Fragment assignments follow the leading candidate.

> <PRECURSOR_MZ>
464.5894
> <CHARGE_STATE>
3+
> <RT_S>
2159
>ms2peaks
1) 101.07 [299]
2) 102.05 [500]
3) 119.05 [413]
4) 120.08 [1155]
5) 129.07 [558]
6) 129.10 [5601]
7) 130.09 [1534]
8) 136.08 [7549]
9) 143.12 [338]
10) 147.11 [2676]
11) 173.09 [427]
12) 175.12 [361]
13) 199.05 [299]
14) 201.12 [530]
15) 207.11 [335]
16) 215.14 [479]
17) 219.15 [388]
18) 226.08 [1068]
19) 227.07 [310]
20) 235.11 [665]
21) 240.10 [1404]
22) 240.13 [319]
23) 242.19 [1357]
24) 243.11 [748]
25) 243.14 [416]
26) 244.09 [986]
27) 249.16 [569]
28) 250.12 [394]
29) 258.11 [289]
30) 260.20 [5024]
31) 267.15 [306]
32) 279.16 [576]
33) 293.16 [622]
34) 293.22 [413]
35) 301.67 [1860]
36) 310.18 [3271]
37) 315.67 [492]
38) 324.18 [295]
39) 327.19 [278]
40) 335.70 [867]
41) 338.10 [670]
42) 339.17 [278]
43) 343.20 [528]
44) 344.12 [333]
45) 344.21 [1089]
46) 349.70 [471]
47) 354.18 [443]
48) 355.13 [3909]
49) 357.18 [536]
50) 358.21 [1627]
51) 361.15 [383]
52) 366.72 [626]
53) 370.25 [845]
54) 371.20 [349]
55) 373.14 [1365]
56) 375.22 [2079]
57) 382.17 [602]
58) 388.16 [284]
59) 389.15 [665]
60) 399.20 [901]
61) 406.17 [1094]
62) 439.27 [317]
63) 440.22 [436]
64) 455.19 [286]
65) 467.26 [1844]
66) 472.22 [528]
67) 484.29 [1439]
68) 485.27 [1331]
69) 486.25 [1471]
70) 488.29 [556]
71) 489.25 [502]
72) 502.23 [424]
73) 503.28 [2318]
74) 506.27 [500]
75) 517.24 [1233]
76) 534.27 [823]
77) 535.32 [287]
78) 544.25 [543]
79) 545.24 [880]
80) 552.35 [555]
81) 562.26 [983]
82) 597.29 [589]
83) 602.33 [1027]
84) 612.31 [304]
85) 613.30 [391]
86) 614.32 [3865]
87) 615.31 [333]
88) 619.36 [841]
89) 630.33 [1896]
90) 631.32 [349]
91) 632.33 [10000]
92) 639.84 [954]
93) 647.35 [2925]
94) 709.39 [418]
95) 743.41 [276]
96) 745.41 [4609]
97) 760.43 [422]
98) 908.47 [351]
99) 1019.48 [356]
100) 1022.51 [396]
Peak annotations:
m/z 101.07: immonium Q
m/z 102.05: immonium E
m/z 129.10: y1-18
m/z 130.09: y1-17
m/z 136.08: immonium Y
m/z 147.11: y1
m/z 215.14: internal-LE-28
m/z 240.10: internal-EQ-18
m/z 242.19: b2
m/z 243.11: internal-QN
m/z 243.14: internal-LE
m/z 244.09: internal-QD
m/z 258.11: internal-EQ
m/z 260.20: y2
m/z 315.67: b5-17^2
m/z 324.18: b5^2
m/z 355.13: internal-EQD-18
m/z 357.18: internal-QDL
m/z 370.25: b3
m/z 373.14: internal-EQD
m/z 375.22: y3
m/z 406.17: internal-QNY
m/z 467.26: b4-17
m/z 484.29: b4
m/z 485.27: y4-18
m/z 486.25: y4-17
m/z 503.28: y4
m/z 534.27: internal-KQNY
m/z 614.32: y5-18
m/z 619.36: a5
m/z 630.33: b5-17
m/z 632.33: y5
m/z 639.84: y10^2
m/z 647.35: b5
m/z 743.41: b6-17
m/z 745.41: y6
m/z 760.43: b6
m/z 908.47: y7
m/z 1022.51: y8
Assignment: LKQNYLEQDLK (very strong)
Modified residues: none
Molecular formula: C62H102N16O20
Calculated mass: 1390.7456 Da
Precursor error: +0.5 ppm
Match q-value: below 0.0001
Source protein: Photosynthetic NDH subunit of lumenal location 2 (KIW84_023471, A0A9D4YFL2)
Precursor neutral mass: 1390.746 Da
Residues the ladder does not order: none

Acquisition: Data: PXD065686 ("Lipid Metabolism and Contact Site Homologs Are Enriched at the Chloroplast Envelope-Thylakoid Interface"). The biological material was derived from Lathyrus oleraceus. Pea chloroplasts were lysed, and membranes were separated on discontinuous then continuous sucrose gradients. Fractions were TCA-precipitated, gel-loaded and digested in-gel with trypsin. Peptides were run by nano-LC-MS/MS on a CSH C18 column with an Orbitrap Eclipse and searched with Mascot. Experimental condition: material: chloroplast membrane fraction; extract: sucrose gradient membrane fraction, in-gel tryptic digest. Digestion was done with trypsin. Measured on Orbitrap Eclipse.